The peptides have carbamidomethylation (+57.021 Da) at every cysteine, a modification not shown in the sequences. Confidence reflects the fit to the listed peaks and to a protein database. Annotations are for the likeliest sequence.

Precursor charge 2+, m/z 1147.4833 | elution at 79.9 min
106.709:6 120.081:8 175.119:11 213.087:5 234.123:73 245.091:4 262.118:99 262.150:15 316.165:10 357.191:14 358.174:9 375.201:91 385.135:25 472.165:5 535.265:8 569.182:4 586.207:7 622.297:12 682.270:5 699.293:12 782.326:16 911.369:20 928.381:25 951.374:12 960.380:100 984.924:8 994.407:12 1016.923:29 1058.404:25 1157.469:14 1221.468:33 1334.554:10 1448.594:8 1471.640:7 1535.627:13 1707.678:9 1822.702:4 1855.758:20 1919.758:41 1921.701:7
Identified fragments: 175.119 y1; 262.150 y2; 535.265 y4; 622.297 y5; 782.326 y6; 911.369 y7; 1058.404 y8; 1221.468 y9; 1334.554 y10; 1448.594 y11; 1535.627 y12; 1707.678 y14; 1822.702 y15; 960.380 y16^2+; 1016.923 y17^2+; 262.118 b2; 375.201 b3; 994.407 y8-CH4SO; 1157.469 y9-CH4SO; 1855.758 y16-CH4SO; 928.381 y16-CH4SO^2+; 951.374 y16-H2O^2+; 984.924 y17-CH4SO^2+; 245.091 b2-NH3; 357.191 b3-H2O; 358.174 b3-NH3; 234.123 a2; 213.087 int(PD); 385.135 int(PDGD); 472.165 int(PDGDS); 586.207 int(PDGDSN); 120.081 imm. F
Peptide call: NFLPDGDSNLYM(ox)ECSCLSR
Estimated confidence: near certain
Chemical formula: C94H144N26O35S3; Error: +3.1 ppm; Intensity explained: 89%; Bond coverage: 15 of 18; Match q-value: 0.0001; Residues the ladder does not order: N1-F2, G6-D7, C16-L17

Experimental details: The sample derives from Marchantia polymorpha. Conditions of this sample: run type: fraction series; material: thallus with rhizoids; pooled conditions: Tak-1, Tak-2, Mpfer-1, Mpmri-1; extract: strong cation exchange fractionation; fraction: SCX fraction 6. Cleaved with trypsin. Recorded with HCD fragmentation (instrument: Q Exactive Plus).